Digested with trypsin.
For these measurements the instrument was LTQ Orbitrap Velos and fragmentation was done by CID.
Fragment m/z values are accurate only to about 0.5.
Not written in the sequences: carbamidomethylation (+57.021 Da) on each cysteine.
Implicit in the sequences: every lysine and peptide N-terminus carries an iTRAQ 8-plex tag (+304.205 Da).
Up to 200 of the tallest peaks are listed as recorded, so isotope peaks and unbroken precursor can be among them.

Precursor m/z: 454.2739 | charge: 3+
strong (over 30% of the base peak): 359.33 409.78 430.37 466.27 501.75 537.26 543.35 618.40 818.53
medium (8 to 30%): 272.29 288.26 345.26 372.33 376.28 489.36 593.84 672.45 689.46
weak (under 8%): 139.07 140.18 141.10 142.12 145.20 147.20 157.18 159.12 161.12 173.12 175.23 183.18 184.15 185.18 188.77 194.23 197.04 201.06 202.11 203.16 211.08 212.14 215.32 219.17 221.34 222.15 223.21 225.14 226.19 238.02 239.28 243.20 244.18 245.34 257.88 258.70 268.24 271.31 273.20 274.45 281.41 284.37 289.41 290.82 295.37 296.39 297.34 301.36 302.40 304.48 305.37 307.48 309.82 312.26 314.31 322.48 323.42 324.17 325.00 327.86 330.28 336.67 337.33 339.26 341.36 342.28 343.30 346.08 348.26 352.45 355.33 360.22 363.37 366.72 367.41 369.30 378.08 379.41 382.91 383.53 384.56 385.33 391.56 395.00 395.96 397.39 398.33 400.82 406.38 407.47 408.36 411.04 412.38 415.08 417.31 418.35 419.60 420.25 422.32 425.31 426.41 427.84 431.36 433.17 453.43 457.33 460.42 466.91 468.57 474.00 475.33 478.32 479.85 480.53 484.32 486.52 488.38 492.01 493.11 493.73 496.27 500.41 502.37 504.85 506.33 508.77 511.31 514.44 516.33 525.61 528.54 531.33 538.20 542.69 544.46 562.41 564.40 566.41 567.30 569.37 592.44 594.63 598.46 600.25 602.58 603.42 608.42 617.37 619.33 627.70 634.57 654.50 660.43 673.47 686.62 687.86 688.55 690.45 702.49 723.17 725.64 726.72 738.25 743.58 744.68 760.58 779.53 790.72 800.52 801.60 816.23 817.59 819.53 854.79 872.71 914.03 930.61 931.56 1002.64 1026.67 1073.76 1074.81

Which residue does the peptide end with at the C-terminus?
That is arginine (R).

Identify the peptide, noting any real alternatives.
  ALEAELAALR | near certain

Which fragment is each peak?
- y1, 175.23
- y5 2+, 272.29
- y2, 288.26
- b3 2+, 309.82
- b4 2+, 345.26
- y3, 359.33
- y3 isotope, 360.22
- y7 2+, 372.33
- b1, 376.28
- b5 2+, 409.78
- y4, 430.37
- y4 isotope, 431.36
- b6 2+, 466.27
- b2, 489.36
- b7 2+, 501.75
- b8 2+, 537.26
- y5, 543.35
- y5 isotope, 544.46
- b9 2+, 593.84
- b3, 618.40
- b3 isotope, 619.33
- y6, 672.45
- y6 isotope, 673.47
- b4, 689.46
- b4 isotope, 690.45
- y7, 743.58
- y7 isotope, 744.68
- b5, 818.53
- b5 isotope, 819.53
- b6, 931.56
- b8, 1073.76
- b8 isotope, 1074.81

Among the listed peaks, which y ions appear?
y1, y2, y3, y4, y5, y6 and y7.

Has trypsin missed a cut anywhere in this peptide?
There are none.

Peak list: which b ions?
b1, b2, b3, b4, b5, b6, b7, b8 and b9.